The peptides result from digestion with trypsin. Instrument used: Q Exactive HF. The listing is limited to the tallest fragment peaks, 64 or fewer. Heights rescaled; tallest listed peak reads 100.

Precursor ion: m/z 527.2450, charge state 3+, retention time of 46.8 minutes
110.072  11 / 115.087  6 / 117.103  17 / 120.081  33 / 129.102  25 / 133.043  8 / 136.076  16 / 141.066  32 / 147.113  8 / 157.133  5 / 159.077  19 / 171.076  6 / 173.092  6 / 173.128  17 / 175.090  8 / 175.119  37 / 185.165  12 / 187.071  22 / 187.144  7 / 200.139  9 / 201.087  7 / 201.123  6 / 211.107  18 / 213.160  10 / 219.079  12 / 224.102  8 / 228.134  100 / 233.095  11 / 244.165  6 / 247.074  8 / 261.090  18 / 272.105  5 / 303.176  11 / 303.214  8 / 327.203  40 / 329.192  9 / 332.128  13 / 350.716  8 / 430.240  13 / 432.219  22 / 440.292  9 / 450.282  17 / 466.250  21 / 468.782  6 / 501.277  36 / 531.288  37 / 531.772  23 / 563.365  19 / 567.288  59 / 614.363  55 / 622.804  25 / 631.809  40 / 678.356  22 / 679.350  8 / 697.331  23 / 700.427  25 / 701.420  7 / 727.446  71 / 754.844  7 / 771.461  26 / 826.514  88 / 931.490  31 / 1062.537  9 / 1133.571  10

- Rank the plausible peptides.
  ADMEAMC(cam)AHLFKR (confidence 0.99)

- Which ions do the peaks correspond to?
  110.07 = Imm-H, 120.08 = Imm-F, 133.04 = Imm-C(cam), 159.08 = a2, 175.12 = y1, 187.07 = b2, 303.21 = y2, 332.13 = internal-MEA, 350.72 = y5^2+, 450.28 = y3, 466.25 = y7^2+, 531.77 = y8^2+, 563.37 = y4, 567.29 = y9^2+, 622.80 = y10-H2O^2+, 631.81 = y10^2+, 697.33 = y11^2+, 700.43 = y5, 754.84 = y12^2+, 771.46 = y6, 931.49 = y7, 1062.54 = y8, 1133.57 = y9
Further peaks fit a co-eluting peptide: VQVIIATPGR [z=2] - 228.13 = b2, 327.20 = b3, 329.19 = y3, 430.24 = y4, 501.28 = y5, 614.36 = y6, 727.45 = y7, 826.51 = y8